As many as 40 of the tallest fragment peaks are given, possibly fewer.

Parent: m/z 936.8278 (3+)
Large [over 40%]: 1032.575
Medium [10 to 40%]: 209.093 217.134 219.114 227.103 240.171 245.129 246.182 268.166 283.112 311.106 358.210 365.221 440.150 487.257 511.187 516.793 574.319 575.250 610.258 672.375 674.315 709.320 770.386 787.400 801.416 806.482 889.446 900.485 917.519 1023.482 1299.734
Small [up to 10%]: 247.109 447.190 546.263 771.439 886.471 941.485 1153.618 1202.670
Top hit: M[+15.9949]YEAVVKGEPFLEPGLPESFNVLVK
Match probability: 99%
Calculated monoisotopic mass: 2807.4456 Da; Mass error: +5.7 ppm; Matched intensity: 72%; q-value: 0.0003; From protein: DNA-directed RNA polymerase subunit beta (rpoB, A0A0K2GAJ6); Protein positions: 1278-1302; Protein's organism: Nitrospira moscoviensis; Residues whose order the peaks leave open: M1-Y2, K7-E9, P10-F11, L12-E13, G15-L16, P17-E18, S19-L23, V24-K25
Fragment annotation: 1032.575 -> y9, 1299.734 -> y12, 283.112 -> a2, 440.150 -> b3, 511.187 -> b4, 268.166 -> int. PGL, 674.315 -> int. PESFNV, 311.106 -> b2, 806.482 -> y7, 227.103 -> int. EP, 1023.482 -> b9, 245.129 -> int. PF, 917.519 -> y8-H2O, 610.258 -> b5, 516.793 -> y9²⁺, 217.134 -> int. PF-CO, 209.093 -> int. EP-H2O, 575.250 -> int. PESFN, 709.320 -> b6, 487.257 -> int. EPFL, 246.182 -> y2, 365.221 -> int. PGLP, 447.190 -> b4-CH4SO, 1202.670 -> y11, 771.439 -> y14²⁺, 247.109 -> b2-CH4SO

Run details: In terms of species, the sample is from Nitrospira moscoviensis. Experimental condition: strain: M-1; genome: NZ_CP011801.1; material: cells; medium: NOB mineral salts medium with nitrite; setting: membrane bioreactor, steady state; extract: membrane protein fraction (DDM solubilised). The proteins were cleaved with trypsin. MS used: Q Exactive.